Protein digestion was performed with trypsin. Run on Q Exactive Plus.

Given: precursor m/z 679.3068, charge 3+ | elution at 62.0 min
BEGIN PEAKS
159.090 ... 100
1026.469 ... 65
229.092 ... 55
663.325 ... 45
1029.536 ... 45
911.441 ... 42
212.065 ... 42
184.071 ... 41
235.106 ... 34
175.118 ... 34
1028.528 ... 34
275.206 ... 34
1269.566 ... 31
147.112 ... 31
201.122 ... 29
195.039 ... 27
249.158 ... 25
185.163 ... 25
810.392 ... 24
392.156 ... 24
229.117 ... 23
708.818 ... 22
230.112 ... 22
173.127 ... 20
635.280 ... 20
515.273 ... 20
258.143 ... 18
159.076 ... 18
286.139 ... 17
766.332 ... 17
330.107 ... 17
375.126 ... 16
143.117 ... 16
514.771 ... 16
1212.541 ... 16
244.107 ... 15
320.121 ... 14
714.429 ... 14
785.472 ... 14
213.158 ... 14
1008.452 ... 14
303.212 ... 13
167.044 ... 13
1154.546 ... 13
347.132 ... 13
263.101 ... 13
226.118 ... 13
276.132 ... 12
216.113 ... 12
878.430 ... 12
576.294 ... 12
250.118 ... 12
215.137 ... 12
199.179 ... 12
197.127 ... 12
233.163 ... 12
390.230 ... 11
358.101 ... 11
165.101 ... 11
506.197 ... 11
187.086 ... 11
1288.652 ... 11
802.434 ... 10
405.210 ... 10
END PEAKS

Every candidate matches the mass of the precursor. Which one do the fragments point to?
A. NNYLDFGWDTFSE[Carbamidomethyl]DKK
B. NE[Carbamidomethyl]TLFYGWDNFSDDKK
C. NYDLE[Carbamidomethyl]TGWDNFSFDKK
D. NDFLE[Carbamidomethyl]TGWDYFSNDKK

A, sequence NNYLDFGWDTFSE[Carbamidomethyl]DKK.

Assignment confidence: 85%
Fragment annotation:
- immonium W, 159.090
- y_8, 1026.469
- b_2, 229.092
- y_5, 663.325
- y_7, 911.441
- b_2-NH3, 212.065
- int(FS), 235.106
- y_2, 275.206
- y_10, 1269.566
- y_1, 147.112
- int(LD-CO), 201.122
- y_6, 810.392
- b_3, 392.156
- int(LD), 229.117
- y_11++, 708.818
- y_10++, 635.280
- y_12++, 766.332
- b_3-NH3, 375.126
- y_9, 1212.541
- int(GW), 244.107
- int(DFG), 320.121
- y_8-H2O, 1008.452
- int(DF), 263.101
- int(GW-CO), 216.113
- y_4, 576.294
- y_3, 390.230
- int(DFGW), 506.197